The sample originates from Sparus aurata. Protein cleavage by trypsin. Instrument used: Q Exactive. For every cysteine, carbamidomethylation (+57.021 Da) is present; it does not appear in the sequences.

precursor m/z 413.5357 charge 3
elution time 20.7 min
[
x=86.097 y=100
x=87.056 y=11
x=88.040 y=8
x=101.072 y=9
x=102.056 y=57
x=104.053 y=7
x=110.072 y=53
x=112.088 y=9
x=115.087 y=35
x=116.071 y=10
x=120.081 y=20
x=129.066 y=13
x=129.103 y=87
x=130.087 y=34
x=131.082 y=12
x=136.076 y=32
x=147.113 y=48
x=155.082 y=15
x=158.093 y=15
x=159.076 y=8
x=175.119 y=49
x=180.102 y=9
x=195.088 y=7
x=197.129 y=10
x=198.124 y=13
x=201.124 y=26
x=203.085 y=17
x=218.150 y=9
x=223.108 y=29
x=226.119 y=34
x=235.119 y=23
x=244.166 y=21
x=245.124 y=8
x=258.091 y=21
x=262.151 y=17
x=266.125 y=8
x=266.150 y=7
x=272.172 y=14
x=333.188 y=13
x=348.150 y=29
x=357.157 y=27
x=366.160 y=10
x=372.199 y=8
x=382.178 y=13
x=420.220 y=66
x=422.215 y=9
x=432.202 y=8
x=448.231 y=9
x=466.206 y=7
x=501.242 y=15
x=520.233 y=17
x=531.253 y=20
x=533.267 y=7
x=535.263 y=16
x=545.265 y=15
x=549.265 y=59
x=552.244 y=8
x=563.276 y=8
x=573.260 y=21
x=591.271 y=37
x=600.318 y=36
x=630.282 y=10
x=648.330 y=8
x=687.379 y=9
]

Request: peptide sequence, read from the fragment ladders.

Neutral precursor mass: 1237.585 Da, from m/z 413.5357 at charge 3+.

Beginning at water plus a proton (19.018), read the y ions from the C-terminus:
y1 175.119: +156.101 = R
y2 262.151: +87.032 = S
y3 333.188: +71.037 = A
y4 420.220: +87.032 = S
y5 549.265: +129.045 = E
y6 648.330: +99.065 = V
Step from the final y ion to the whole peptide (MH+): 590.26 = a gap of unknown composition

In the b series, reading runs from the N-terminus and begins at a proton (1.007):
b2 235.119: +234.112 = a gap that may be A + Y, or F + S, or H + P (this step gives no order)
b3 366.160: +131.041 = M
b5 520.233: +154.073 = a gap that may be G + P (this step gives no order)
b6 591.271: +71.038 = A

That gives [gap 234.112]M[gap 154.073]AVESASR; these steps do not settle the rest.

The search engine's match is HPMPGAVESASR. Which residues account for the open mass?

- HP: calculated 234.112, observed 234.112
- PG: calculated 154.074, observed 154.073
The peptide's calculated mass is 1237.587 Da.

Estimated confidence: 99%
Ion assignments:
175.119: y1
262.151: y2
333.188: y3
420.220: y4
549.265: y5
648.330: y6
235.119: b2
366.160: b3
520.233: b5
591.271: b6
158.093: y1-NH3
245.124: y2-NH3
531.253: y5-H2O
348.150: b3-H2O
573.260: b6-H2O
563.276: a6
226.119: PGA internal
357.157: MPGA internal
102.056: imm. E
104.053: imm. M
110.072: imm. H
112.088: imm. R-NH3